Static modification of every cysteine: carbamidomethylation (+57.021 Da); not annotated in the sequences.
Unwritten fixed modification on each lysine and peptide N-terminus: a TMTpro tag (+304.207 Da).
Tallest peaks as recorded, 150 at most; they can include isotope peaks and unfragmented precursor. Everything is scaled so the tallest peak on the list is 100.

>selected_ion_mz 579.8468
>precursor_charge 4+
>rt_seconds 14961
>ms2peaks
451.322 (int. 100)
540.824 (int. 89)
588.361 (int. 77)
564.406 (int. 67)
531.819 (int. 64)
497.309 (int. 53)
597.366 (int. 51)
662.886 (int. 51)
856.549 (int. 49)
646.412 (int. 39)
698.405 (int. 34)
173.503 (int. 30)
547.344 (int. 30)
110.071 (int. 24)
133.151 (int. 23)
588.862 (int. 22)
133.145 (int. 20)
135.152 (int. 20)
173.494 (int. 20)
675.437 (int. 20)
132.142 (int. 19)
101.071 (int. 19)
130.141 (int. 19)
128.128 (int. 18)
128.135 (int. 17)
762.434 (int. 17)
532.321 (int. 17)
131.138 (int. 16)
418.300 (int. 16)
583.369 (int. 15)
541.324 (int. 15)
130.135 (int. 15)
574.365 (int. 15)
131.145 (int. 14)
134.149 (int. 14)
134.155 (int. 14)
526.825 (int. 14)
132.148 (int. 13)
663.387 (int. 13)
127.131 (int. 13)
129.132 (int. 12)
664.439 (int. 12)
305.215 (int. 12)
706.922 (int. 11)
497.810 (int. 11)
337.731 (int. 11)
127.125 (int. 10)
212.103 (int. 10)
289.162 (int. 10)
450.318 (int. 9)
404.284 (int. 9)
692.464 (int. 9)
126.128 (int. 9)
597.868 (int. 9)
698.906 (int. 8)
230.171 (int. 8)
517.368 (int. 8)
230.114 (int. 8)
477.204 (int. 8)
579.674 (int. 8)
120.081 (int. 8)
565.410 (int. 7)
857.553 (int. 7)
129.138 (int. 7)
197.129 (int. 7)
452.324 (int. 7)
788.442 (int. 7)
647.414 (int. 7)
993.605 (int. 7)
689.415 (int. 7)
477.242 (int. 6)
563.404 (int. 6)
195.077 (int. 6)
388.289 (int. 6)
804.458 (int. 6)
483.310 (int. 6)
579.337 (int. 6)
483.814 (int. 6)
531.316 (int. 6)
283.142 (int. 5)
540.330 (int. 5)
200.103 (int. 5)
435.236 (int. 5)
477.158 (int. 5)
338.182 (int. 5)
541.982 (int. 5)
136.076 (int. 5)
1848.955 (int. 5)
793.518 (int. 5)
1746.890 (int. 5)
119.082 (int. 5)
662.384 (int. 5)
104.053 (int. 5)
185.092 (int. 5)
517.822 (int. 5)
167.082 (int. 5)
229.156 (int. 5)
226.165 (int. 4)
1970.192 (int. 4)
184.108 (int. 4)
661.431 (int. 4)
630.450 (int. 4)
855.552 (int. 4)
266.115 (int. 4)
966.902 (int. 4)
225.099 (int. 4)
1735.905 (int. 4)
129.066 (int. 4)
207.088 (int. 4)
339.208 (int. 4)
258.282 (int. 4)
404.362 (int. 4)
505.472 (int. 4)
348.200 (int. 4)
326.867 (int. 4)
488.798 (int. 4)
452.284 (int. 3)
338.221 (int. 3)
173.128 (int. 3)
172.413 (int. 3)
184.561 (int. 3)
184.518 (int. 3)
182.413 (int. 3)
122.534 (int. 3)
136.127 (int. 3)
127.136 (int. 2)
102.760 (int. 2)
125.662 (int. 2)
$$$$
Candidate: IEVPLHSLMAQTQLK (prob. 99%)
Bond coverage: 13 of 14
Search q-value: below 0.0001
Source protein: Heat shock protein 105 kDa (Hsph1, Q61699)
Position in protein: 317-331
Neutral mass: 2315.358 Da
Labelled peaks:
imm(Q) 101.071
imm(M) 104.053
imm(H) 110.071
reporter ion 126.128
reporter ion 127.125
reporter ion 127.131
reporter ion 127.136
reporter ion 128.128
reporter ion 128.135
reporter ion 129.132
reporter ion 129.138
reporter ion 130.135
reporter ion 130.141
reporter ion 131.138
reporter ion 131.145
reporter ion 132.142
reporter ion 132.148
reporter ion 133.145
reporter ion 133.151
reporter ion 134.149
reporter ion 134.155
reporter ion 135.152
VP internal 197.129
AQ internal 200.103
HS-H2O internal 207.088
QT-H2O internal 212.103
HS internal 225.099
y1^2 226.165
QT internal 230.114
tag ion 305.215
LHS internal 338.182
y3-NH3^2 338.221
b1 418.300
PLHS internal 435.236
y1 451.322
y5-H2O^2 452.284
y1 13C 452.324
b6^2 497.309
b6^2 13C 497.810
b7-H2O^2 531.819
b7-H2O^2 13C 532.321
b7^2 540.824
b7^2 13C 541.324
b2 547.344
y2 564.406
y2 13C 565.410
b8-H2O^2 588.361
b8-H2O^2 13C 588.862
b8^2 597.366
b8^2 13C 597.868
b3 646.412
b3 13C 647.414
y9^2 662.384
b9^2 662.886
b9^2 13C 663.387
y3-NH3 675.437
y3 692.464
b10^2 698.405
b10^2 13C 698.906
b11^2 762.434
y4 793.518
b5 856.549
b5 13C 857.553
b6 993.605

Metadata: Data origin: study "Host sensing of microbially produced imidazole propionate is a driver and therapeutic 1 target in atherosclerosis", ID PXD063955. The biological material was derived from Mus musculus. Digestion of the proteins employed trypsin. Instrument: Orbitrap Fusion, HCD.